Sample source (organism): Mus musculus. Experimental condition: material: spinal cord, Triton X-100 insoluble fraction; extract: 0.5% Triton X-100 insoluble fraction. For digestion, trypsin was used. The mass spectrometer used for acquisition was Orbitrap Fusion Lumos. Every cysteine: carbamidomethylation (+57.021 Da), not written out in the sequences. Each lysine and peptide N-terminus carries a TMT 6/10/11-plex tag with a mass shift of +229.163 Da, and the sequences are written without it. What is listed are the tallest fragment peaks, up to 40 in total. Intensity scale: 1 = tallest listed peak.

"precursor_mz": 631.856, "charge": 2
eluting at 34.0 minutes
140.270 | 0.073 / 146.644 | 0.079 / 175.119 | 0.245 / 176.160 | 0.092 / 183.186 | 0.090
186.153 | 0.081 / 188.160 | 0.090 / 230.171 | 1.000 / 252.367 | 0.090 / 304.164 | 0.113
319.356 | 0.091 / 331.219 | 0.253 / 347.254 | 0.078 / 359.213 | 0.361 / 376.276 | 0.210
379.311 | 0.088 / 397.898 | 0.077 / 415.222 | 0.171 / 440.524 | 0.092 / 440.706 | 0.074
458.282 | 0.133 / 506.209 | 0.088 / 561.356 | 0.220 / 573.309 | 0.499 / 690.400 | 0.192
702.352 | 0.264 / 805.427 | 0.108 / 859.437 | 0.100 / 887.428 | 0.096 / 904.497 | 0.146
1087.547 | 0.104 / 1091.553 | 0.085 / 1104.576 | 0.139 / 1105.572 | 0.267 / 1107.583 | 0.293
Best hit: EVDEGQK
Confidence in the match: confident
Monoisotopic mass: 1261.6920 Da
Explained intensity: 58%
Cleavages seen: 5 of 6
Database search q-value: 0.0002
Source protein: 480-kDa ankyrinG (Ank3, W6PPR4)
Residues: 3312-3318
Taxon: Mus musculus
Order not shown by the fragments: G5-Q6
Marked peaks: intact tag (230.17), a1 (331.22), b1 (359.21), y1 (376.28), b2 (458.28), y3 (561.36), b3 (573.31), y4 (690.40), b4 (702.35), y5 (805.43), a6 (859.44), b6 (887.43), y6 (904.50)